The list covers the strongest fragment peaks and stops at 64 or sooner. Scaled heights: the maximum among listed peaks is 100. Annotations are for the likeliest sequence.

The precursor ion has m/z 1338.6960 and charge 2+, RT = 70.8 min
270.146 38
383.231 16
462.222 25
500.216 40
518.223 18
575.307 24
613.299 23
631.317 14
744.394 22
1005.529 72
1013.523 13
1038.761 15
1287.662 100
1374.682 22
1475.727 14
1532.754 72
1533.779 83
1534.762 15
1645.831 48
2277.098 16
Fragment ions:
462.222 y4
575.307 y5 +I
1005.529 y9
1287.662 y12 +PNA
1374.682 y13 +S
1475.727 y14 +T
1532.754 y15 +G
1645.831 y16 +I
270.146 b3-H2O
383.231 b4-H2O
1013.523 b10-H2O
518.223 internal PDGFT
Plausible peptides: {"VTSLPDGFTIIGTSPNAPYAVIADEK": "90%"}
Theoretical neutral mass: 2675.3694 Da
Bond coverage: 8 of 25
Protein match: GMP synthase [glutamine-hydrolyzing] (guaA, Q577H0)
Precursor neutral mass: 2675.377 Da
Order not shown by the fragments: V1-I10, P15-A17, P18-V21, A23-K26

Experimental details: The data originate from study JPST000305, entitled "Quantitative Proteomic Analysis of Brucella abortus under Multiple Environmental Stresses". Origin (species): Brucella abortus. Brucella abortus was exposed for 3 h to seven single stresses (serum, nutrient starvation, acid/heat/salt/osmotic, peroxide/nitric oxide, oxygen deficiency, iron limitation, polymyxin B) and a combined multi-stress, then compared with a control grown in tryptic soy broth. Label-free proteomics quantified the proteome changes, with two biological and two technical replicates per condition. The sample: strain: 104-M; material: cells. Digestion of the proteins employed trypsin. Spectrometer: Q Exactive.